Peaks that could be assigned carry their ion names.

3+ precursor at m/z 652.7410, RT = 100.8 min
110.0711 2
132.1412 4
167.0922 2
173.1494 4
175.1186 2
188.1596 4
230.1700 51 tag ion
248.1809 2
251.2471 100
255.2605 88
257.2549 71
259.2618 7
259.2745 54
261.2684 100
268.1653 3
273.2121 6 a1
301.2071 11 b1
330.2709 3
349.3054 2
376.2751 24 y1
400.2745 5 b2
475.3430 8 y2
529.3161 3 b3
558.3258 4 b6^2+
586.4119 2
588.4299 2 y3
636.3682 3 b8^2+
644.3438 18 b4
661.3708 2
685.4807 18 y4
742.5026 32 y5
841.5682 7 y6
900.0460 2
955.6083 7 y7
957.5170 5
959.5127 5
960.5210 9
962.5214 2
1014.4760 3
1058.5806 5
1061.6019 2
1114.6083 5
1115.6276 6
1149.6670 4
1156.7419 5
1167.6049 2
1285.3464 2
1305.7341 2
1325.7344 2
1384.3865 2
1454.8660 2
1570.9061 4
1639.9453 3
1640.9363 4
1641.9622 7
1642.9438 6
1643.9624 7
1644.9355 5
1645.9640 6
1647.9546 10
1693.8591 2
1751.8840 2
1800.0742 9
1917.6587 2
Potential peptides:
1. (tmt)-AVEDK(tmt)NVGPLVK(tmt), probability 99%
Calculated monoisotopic mass: 1955.2024 Da
Error: -0.6 ppm
Intensity explained: 25%
Cleavages seen: 11 of 11
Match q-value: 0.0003
Protein match: NADH-ubiquinone oxidoreductase 75 kDa subunit, mitochondrial (MGAL_10B061494, A0A8B6H6W6)
Residues: 253-264
Protein's organism: Mytilus galloprovincialis
Neutral mass: 1955.201 Da
Residues whose order the peaks leave open: none

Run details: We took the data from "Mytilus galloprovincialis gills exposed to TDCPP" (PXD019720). The biological source of the sample is Mytilus galloprovincialis. Cleavage enzyme: trypsin. Instrument = LTQ Orbitrap Elite.